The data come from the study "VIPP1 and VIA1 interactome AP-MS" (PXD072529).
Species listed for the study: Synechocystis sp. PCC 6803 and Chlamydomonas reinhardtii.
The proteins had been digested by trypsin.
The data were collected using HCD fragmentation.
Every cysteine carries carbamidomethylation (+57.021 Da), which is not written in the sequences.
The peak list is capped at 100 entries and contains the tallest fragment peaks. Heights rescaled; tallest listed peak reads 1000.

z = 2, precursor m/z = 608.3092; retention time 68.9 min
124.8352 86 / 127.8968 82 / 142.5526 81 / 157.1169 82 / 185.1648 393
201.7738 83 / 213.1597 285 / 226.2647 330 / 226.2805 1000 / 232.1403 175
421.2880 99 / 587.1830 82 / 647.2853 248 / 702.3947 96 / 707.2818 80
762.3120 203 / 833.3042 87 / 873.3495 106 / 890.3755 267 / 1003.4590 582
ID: IVLQDWNDGR (0.99)
Theoretical neutral mass: 1214.6044 Da
Precursor error: -0.4 ppm
Matched intensity: 51%
Bond coverage: 5 of 9
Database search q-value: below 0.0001
Protein: CP-type G domain-containing protein (CHLRE_12g533050v5, A0A2K3D4Y7)
Position in protein: 433-442
Precursor neutral mass: 1214.604 Da
Annotation: 185.1648: a(2) | 213.1597: b(2) | 232.1403: y(2) | 647.2853: y(5) | 762.3120: y(6) | 873.3495: y(7)-17 | 890.3755: y(7) | 1003.4590: y(8)